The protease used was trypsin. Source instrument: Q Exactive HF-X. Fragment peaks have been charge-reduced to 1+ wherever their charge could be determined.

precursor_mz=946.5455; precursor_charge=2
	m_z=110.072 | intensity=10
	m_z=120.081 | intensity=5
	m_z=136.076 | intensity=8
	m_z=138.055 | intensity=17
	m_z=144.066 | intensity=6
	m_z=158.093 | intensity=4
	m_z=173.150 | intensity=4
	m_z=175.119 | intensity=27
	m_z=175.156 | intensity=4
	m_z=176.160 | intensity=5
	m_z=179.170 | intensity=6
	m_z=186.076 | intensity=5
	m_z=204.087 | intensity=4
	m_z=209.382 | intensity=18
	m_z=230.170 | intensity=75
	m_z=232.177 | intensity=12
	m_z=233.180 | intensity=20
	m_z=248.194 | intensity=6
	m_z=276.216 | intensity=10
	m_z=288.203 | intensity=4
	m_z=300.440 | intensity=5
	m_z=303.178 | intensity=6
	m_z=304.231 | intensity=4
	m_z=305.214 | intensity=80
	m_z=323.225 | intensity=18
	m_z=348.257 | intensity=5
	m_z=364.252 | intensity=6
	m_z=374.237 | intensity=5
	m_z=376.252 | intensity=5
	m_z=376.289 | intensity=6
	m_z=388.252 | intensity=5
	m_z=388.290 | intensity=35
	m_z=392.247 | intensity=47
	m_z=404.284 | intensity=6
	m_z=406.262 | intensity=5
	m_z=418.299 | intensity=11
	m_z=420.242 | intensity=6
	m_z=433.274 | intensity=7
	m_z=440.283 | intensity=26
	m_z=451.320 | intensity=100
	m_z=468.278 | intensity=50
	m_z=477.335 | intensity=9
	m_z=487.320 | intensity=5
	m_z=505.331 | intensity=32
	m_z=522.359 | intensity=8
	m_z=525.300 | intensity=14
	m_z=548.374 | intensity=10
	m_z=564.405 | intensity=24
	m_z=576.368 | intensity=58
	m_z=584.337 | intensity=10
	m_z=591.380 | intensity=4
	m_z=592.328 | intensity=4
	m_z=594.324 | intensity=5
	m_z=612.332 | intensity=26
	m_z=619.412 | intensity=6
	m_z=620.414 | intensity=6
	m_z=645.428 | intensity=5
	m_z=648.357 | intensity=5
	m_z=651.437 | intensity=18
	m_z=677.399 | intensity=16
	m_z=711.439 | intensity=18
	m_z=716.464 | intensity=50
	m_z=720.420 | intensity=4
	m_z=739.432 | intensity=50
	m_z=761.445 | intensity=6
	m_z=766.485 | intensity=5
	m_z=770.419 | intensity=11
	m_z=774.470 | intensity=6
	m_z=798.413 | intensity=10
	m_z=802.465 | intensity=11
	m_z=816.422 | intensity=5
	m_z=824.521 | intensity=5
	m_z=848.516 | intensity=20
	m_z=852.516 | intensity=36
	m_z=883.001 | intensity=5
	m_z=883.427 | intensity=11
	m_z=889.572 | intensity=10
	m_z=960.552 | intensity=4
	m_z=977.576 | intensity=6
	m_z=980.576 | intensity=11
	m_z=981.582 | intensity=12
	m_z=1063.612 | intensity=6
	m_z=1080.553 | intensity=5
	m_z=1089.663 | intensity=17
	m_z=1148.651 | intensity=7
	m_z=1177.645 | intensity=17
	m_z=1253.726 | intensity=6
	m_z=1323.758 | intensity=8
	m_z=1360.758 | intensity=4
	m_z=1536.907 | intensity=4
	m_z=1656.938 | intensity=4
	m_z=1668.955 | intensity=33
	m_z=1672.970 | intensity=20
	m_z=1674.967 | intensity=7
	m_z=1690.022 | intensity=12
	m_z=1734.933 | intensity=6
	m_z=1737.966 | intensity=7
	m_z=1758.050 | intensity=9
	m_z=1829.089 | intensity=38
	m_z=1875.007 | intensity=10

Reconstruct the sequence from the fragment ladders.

From precursor m/z 946.5455 and charge 2+, the neutral mass comes to 1891.076 Da.

The y-ion series, read from the C-terminus, with a start of 19.018 (water plus a proton):
y1 451.320: +432.302 = K(+304.21)
y2 564.405: +113.085 = L/I
y3 651.437: +87.032 = S
Step from the final y ion to the whole peptide (MH+): 1240.65 = a gap, left open

We read the b series from the N-terminus, starting from a proton (1.007):
b1 392.247: +391.240 = S with the terminal +304.21
b2 505.331: +113.084 = L/I
b3 576.368: +71.037 = A
b4 739.432: +163.064 = Y
b5 852.516: +113.084 = L/I
b6 980.576: +128.060 = Q

Between the cleavages of b 980.576 and y 651.437, by the precursor mass: 261.08 = a gap, perhaps C(+57.02) + T, or M(+15.99) + N

Result: (tmtpro)-SLAYLQ[261.08]SLK(tmtpro), incomplete where a mass is shown. Leu and Ile weigh the same, so both are written L.

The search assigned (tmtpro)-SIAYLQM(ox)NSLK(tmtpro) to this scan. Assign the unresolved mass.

- M(ox)N: calculated 261.078, observed 261.08
Peptide mass: 1891.073 Da (calculated).

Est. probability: 99%
Labelled peaks: 451.320 is y1, 305.214 is tag ion, 576.368 is b3, 739.432 is b4, 392.247 is b1, 852.516 is b5, 505.331 is b2, 564.405 is y2, 848.516 is y5-CH4SO, 651.437 is y3, 711.439 is a4, 1089.663 is y7-CH4SO, 981.582 is b6 13C, 980.576 is b6, 548.374 is a3, 477.335 is a2, 1323.758 is y9-CH4SO, 136.076 is imm. Y, 1063.612 is b7-CH4SO, 364.252 is a1, 487.320 is b2-H2O, 824.521 is a5